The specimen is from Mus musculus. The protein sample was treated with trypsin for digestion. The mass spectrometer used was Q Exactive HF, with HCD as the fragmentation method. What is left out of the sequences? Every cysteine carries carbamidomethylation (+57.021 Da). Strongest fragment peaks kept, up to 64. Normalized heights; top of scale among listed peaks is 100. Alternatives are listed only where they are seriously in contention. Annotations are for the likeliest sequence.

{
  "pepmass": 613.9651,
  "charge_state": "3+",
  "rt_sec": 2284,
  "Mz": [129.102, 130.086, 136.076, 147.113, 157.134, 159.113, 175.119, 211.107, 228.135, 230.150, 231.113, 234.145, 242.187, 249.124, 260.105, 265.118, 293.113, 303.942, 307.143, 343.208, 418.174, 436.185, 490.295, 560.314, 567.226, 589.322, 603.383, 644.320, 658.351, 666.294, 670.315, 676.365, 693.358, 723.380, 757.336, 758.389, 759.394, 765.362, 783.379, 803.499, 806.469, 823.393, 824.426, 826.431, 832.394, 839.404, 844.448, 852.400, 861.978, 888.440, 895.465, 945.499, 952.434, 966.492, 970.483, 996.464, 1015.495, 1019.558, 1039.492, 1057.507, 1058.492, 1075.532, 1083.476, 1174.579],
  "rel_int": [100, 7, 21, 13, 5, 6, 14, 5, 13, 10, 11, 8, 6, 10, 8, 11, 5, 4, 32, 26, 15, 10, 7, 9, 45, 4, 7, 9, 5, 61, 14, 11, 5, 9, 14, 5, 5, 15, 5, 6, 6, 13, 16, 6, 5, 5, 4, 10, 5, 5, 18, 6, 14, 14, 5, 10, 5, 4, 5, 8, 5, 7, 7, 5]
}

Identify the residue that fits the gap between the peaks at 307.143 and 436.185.
The match is glutamate (E): gap 129.042, residue mass 129.043.

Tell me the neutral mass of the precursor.
It comes to 1838.873 Da, via (m/z − 1.00728) × 3.

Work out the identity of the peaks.
y1-H2O+ (129.10) | y5+ (666.29) | y4+ (567.23) | y2+ (307.14) | y3-H2O+ (418.17) | y6+ (765.36) | y1+ (147.11) | y7+ (852.40) | y3+ (436.19) | y9+ (996.46) | b6+ (644.32) | b11-H2O+ (1057.51) | y1-NH3+ (130.09) | y10+ (1083.48) | b11+ (1075.53) | b2+ (242.19) | b8-H2O+ (826.43) | b11-NH3+ (1058.49) | b12+ (1174.58) | b10-H2O+ (970.48) | b8+ (844.45)

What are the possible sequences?
1. LKETN(+0.98)GLSGSSVVMECK	0.95

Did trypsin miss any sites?
It contains 1, located after K2.

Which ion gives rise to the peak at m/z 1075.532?
The ion observed at m/z 1075.532 is b11+. It represents the first 11 residues (LKETNGLSGSS), charge 1+.